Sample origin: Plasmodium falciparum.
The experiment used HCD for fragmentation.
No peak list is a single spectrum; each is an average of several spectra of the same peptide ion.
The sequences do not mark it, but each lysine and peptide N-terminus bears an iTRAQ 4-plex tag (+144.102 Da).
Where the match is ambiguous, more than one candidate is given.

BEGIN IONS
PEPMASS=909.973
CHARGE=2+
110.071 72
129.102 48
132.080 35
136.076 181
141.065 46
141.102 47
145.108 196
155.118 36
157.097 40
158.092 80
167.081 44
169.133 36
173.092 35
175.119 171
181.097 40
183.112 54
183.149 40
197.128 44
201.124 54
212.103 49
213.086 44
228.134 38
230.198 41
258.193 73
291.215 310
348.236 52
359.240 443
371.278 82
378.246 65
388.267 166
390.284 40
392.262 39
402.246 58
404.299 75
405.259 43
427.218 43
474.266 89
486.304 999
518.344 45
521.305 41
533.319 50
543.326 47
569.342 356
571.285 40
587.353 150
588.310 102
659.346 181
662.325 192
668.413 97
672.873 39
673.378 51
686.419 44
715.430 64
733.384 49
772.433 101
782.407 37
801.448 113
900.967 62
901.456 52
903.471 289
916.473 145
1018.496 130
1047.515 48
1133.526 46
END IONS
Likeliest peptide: LLDTVDDMLANDIAR
Probability correct: 99%
Stretches of unproven order: I13-A14
Annotated peaks: {"y1": 175.119, "y3": 359.240, "y4": 474.266, "y5": 588.310, "y6": 659.346, "y7": 772.433, "y8": 903.471, "y9": 1018.496, "y10": 1133.526, "b1": 258.193, "b2": 371.278, "b3": 486.304, "b4": 587.353, "b5": 686.419, "b6": 801.448, "b7": 916.473, "b8": 1047.515, "y1-NH3": 158.092, "y5-NH3": 571.285, "b4-H2O": 569.342, "b5-H2O": 668.413, "a1": 230.198, "precursor-H2O 2+": 900.967, "precursor-NH3 2+": 901.456, "internal-TV-H2O": 183.112, "internal-TV": 201.124, "whole tag": 145.108}